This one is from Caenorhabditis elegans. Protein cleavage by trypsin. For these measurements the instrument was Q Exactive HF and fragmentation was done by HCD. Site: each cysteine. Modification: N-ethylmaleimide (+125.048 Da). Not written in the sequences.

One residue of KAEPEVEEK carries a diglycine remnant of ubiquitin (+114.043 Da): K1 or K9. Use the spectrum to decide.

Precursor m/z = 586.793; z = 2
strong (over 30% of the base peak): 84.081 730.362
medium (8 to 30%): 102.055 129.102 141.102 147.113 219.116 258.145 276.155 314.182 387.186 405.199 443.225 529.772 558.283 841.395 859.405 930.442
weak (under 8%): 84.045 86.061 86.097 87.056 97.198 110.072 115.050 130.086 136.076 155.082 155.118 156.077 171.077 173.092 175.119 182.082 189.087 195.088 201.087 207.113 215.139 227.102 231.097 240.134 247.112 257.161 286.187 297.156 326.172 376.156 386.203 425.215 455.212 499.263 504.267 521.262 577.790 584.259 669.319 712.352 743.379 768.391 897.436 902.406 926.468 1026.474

The observation of b3 at 443.225, y6 at 730.362 and y7 at 859.405 is consistent with K1 and inconsistent with K9. Modified at K1: K[GG]AEPEVEEK.

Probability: 0.99
Explained peaks:
84.045	imm. E-H2O
84.081	imm. K-NH3
102.055	imm. E
129.102	y1-H2O
130.086	y1-NH3
147.113	y1
173.092	internal AE-CO
201.087	internal AE
227.102	internal EP
258.145	y2-H2O
276.155	y2
286.187	a2
297.156	b2-NH3
314.182	b2
326.172	internal PEV
387.186	y3-H2O
405.199	y3
425.215	b3-H2O
443.225	b3
455.212	internal EPEV
504.267	y4
577.790	precursor-H2O++
584.259	internal PEVEE
669.319	b5
712.352	y6-H2O
730.362	y6
768.391	b6
841.395	y7-H2O
859.405	y7
897.436	b7
930.442	y8
1026.474	b8